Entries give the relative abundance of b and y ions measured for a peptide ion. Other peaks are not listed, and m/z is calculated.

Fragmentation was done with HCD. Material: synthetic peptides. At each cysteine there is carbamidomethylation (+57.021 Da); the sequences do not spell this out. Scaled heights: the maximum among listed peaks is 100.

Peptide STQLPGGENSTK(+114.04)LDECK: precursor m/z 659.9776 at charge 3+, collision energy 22
147.11|1.00 "y1",
189.09|4.00 "b2",
317.15|11.00 "b3",
430.23|11.00 "b4",
436.19|1.00 "y3",
551.21|1.00 "y4",
604.78|1.00 "y9^2",
641.33|2.00 "b7",
664.30|2.00 "y5",
726.33|3.00 "y12^2",
774.85|100.00 "y13^2",
831.39|18.01 "y14^2",
895.42|10.00 "y15^2",
906.43|2.00 "y6"

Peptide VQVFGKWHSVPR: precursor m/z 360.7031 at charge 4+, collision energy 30
175.12|17.00 "y1",
186.12|22.00 "y3^2",
228.13|20.00 "b2",
272.17|52.00 "y2",
298.17|25.00 "y5^2",
322.85|2.00 "y8^3",
327.20|2.00 "b3",
357.19|3.00 "b9^3",
371.24|16.00 "y3",
371.87|20.00 "y9^3",
391.21|22.00 "y6^2",
404.89|2.00 "y10^3",
455.26|15.00 "y7^2",
458.27|100.00 "y4",
483.77|70.02 "y8^2",
557.30|74.02 "y9^2",
595.33|62.99 "y5",
606.84|3.00 "y10^2",
781.41|33.01 "y6",
966.53|2.00 "y8"

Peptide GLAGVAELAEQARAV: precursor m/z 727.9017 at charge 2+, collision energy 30
171.11|17.00 "b2",
189.12|2.00 "y2",
242.15|12.00 "b3",
299.17|32.01 "b4",
345.22|13.00 "y3",
398.24|23.00 "b5",
416.26|14.00 "y4",
469.28|9.00 "b6",
544.32|17.00 "y5",
598.32|9.00 "b7",
633.84|2.00 "b13^2",
642.85|1.00 "y13^2",
669.36|5.00 "b14^2",
673.36|31.01 "y6",
711.40|5.00 "b8",
744.40|60.99 "y7",
782.44|2.00 "b9",
857.48|39.99 "y8",
986.53|42.99 "y9",
1039.54|4.00 "b11",
1057.56|100.00 "y10",
1156.63|9.00 "y11",
1213.65|16.00 "y12",
1266.68|1.00 "b13",
1284.69|6.00 "y13"

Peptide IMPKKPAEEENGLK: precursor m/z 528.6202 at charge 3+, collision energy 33
147.11|9.00 "y1",
245.13|14.00 "b2",
317.22|1.00 "y3",
431.26|4.00 "y4",
493.74|5.00 "y9^2",
557.79|28.00 "y10^2",
560.30|4.00 "y5",
621.84|13.00 "y11^2",
662.83|2.00 "b12^2",
670.36|100.00 "y12^2",
689.35|6.00 "y6",
735.88|11.00 "y13^2",
818.39|5.00 "y7",
889.43|4.00 "y8",
986.48|79.00 "y9",
1114.57|15.00 "y10",
1242.67|1.00 "y11"

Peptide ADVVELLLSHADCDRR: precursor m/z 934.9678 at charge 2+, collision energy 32
175.12|56.01 "y1",
286.14|20.00 "b3",
331.22|52.98 "y2",
508.72|10.00 "y8^2",
514.25|24.00 "b5",
606.28|30.00 "y4",
627.33|26.00 "b6",
678.35|22.00 "y11^2",
740.42|13.00 "b7",
742.87|10.00 "y12^2",
792.40|11.00 "y13^2",
841.94|100.00 "y14^2",
899.45|9.00 "y15^2",
940.53|9.00 "b9",
1263.66|24.00 "b12",
1538.72|20.00 "b14"

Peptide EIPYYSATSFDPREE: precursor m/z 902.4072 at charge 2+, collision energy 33
243.13|3.00 "b2",
340.19|1.00 "b3",
530.26|100.00 "y4",
645.28|1.00 "y5",
781.34|2.00 "y13^2",
792.35|1.00 "y6",
879.38|5.00 "y7",
980.43|8.00 "y8",
1051.47|5.00 "y9",
1138.50|12.00 "y10",
1301.56|9.00 "y11",
1464.63|3.00 "y12",
1561.68|3.00 "y13"

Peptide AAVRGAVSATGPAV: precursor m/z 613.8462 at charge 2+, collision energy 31
189.12|4.00 "y2",
286.18|60.99 "y3",
343.20|25.00 "y4",
356.71|2.00 "b8^2",
392.23|2.00 "b9^2",
398.25|3.00 "b4",
444.25|11.00 "y5",
455.27|1.00 "b5",
471.26|4.00 "b11^2",
519.79|12.00 "b12^2",
526.31|6.00 "b6",
555.31|3.00 "b13^2",
602.31|2.00 "y7",
625.38|21.00 "b7",
712.41|9.00 "b8",
783.45|31.01 "b9",
884.49|40.99 "b10",
941.52|100.00 "b11",
1109.61|7.00 "b13"

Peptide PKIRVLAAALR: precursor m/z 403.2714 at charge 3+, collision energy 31
175.12|12.00 "y1",
226.15|3.00 "b2",
248.17|3.00 "b4^2",
288.20|2.00 "y2",
297.71|1.00 "b5^2",
354.25|4.00 "b6^2",
359.24|6.00 "y3",
389.77|3.00 "b7^2",
425.29|2.00 "b8^2",
430.28|10.00 "y4",
435.29|5.00 "y8^2",
460.81|2.00 "b9^2",
491.83|66.02 "y9^2",
501.31|13.00 "y5",
555.88|100.00 "y10^2",
594.41|1.00 "b5",
614.40|3.00 "y6",
713.47|3.00 "y7"

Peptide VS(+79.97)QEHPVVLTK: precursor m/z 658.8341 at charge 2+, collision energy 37
147.11|58.98 "y1",
248.16|87.01 "y2",
361.24|37.01 "y3",
397.25|13.00 "y7^2",
460.31|21.00 "y4",
535.26|40.99 "b9^2",
559.38|7.00 "y5",
656.43|100.00 "y6",
793.49|20.00 "y7",
922.54|7.00 "y8"

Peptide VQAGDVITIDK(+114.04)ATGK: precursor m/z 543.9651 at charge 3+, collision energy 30
147.11|7.00 "y1",
204.13|10.00 "y2",
228.13|38.99 "b2",
299.17|7.00 "b3",
305.18|13.00 "y3",
367.20|3.00 "y6^2",
376.22|12.00 "y4",
423.74|9.00 "y7^2",
471.22|15.00 "b5",
474.26|11.00 "y8^2",
530.80|8.00 "y9^2",
570.29|30.00 "b6",
580.34|3.00 "y10^2",
618.36|20.00 "y5",
637.85|5.00 "y11^2",
666.36|3.00 "y12^2",
683.37|9.00 "b7",
701.88|8.00 "y13^2",
733.38|71.00 "y6",
765.91|3.00 "y14^2",
784.42|3.00 "b8",
846.47|46.00 "y7",
947.52|100.00 "y8",
1060.60|28.00 "y9",
1159.67|1.00 "y10",
1331.72|2.00 "y12"

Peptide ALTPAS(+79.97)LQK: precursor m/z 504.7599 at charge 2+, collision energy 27
147.11|12.00 "y1",
185.13|72.02 "b2",
275.17|3.00 "y2",
286.18|37.01 "b3",
362.18|50.98 "y6^2",
388.26|3.00 "y3",
412.70|56.98 "y7^2",
555.25|4.00 "y4",
626.29|5.00 "y5",
723.34|100.00 "y6",
824.39|45.00 "y7",
862.41|2.00 "b8"